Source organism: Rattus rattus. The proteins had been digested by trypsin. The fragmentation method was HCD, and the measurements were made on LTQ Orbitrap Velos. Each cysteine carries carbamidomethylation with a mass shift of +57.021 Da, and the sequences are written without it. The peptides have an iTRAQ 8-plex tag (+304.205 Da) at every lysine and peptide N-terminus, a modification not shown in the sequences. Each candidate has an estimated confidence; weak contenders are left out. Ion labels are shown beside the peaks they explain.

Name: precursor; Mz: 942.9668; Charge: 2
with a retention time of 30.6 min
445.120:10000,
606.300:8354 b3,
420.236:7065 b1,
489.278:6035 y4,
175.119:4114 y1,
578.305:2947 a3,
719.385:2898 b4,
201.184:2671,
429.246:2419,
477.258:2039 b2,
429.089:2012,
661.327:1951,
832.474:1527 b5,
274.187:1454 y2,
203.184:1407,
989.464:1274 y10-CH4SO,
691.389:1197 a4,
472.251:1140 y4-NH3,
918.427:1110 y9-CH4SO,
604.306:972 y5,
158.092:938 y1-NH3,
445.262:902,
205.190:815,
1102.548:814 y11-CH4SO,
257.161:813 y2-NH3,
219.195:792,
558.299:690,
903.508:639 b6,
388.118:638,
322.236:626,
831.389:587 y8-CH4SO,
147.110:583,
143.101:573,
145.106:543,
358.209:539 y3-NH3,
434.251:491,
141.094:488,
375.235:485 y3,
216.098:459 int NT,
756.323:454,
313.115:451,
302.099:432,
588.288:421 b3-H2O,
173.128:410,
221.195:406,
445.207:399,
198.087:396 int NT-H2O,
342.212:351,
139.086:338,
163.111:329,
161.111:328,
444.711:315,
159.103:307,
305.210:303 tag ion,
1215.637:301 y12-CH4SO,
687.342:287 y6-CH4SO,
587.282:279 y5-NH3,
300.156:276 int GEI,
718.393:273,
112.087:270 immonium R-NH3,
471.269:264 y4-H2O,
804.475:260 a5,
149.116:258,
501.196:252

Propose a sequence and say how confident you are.
DGEILASGSM(ox)DNTVR (prob. 99%)

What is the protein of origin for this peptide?
Transcription initiation factor TFIID subunit 5 (Taf5, A6JHP4, Rattus norvegicus), residues 720 to 734.

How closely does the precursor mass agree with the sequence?
Compared with the calculated m/z (942.9674), the error amounts to -0.6 ppm.

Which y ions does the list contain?
y1, y2, y3, y4 and y5.